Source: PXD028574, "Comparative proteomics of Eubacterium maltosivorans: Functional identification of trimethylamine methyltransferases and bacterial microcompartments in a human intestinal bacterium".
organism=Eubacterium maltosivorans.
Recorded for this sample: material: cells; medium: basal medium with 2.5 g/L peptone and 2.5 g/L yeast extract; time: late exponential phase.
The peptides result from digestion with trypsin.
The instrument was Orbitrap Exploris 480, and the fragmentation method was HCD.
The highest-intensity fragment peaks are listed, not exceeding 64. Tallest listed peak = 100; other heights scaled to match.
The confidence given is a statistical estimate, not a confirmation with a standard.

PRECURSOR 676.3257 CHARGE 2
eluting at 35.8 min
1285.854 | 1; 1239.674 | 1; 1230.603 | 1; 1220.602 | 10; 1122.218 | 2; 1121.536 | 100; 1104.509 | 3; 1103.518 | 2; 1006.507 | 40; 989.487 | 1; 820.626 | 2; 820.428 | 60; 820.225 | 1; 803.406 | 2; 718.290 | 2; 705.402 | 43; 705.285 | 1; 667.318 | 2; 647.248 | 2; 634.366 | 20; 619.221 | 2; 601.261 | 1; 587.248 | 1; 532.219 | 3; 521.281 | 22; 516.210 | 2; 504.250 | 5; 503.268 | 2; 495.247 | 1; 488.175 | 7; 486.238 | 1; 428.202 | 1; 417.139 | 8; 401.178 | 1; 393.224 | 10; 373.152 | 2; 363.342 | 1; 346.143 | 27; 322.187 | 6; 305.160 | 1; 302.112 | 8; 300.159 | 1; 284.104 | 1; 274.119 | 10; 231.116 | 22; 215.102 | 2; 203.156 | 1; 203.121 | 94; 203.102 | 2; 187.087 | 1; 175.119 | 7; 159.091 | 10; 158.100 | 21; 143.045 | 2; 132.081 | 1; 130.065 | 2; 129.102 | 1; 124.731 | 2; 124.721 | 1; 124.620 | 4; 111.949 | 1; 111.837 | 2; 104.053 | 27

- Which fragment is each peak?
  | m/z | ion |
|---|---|
| 104.053 | imm M |
| 159.091 | imm W |
| 175.119 | y1 |
| 203.121 | a2 |
| 215.102 | internal-VD |
| 231.116 | b2 |
| 274.119 | internal-DW-CO |
| 302.112 | internal-DW |
| 305.160 | y2-NH3 |
| 322.187 | y2 |
| 346.143 | b3 |
| 373.152 | internal-WDA |
| 393.224 | y3 |
| 401.178 | internal-VDW |
| 417.139 | internal-DWD |
| 488.175 | internal-DWDA |
| 495.247 | y8-NH3++ |
| 504.250 | y4-NH3 |
| 516.210 | internal-VDWD |
| 521.281 | y4 |
| 532.219 | b4 |
| 634.366 | y5 |
| 647.248 | b5 |
| 667.318 | precursor-H2O++ |
| 705.402 | y6 |
| 718.290 | b6 |
| 803.406 | y7-NH3 |
| 820.428 | y7 |
| 989.487 | y8-NH3 |
| 1006.507 | y8 |
| 1103.518 | y9-H2O |
| 1104.509 | y9-NH3 |
| 1121.536 | y9 |
| 1220.602 | y10 |

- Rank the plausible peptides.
  MVDWDAIQAFR - almost certain

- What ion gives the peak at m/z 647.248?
  The peak at m/z 647.248 is b5: the first 5 residues (MVDWD), charge 1+.

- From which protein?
  Pyruvate:ferredoxin oxidoreductase (nifJ, A0A4P9C5U9), residues 194 to 204.

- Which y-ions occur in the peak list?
  y1, y2, y3, y4, y5, y6, y7, y8, y9 and y10.

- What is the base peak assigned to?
  For m/z 1121.536, the assignment is y9: the last 9 residues (DWDAIQAFR), charge 1+.